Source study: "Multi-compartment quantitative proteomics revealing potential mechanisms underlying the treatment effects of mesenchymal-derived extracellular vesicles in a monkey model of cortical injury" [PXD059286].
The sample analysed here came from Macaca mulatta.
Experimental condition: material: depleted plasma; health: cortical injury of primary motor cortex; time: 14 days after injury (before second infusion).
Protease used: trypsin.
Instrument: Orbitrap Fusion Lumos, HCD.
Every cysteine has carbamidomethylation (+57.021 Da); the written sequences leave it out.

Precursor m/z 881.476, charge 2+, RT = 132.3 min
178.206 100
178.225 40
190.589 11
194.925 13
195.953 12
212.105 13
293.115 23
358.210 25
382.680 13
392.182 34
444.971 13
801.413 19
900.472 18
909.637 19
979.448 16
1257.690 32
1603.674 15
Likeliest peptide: EYVLPSFEVQLVPNK (prob. 90%)
Molecular formula: C83H128N18O24 | Theoretical neutral mass: 1760.9349 Da | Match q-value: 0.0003 | Protein's organism: Macaca mulatta | Observed mass: 1760.937 Da | Stretches of unproven order: E1-Y2, P5-V12, P13-K15
Interpreted peaks:
178.206 100 ?
178.225 40 ?
190.589 11 ?
194.925 13 ?
195.953 12 ?
212.105 13 ?
293.115 23 b_2
358.210 25 y_3
382.680 13 ?
392.182 34 b_3
444.971 13 ?
801.413 19 ?
900.472 18 ?
909.637 19 ?
979.448 16 ?
1257.690 32 y_11
1603.674 15 ?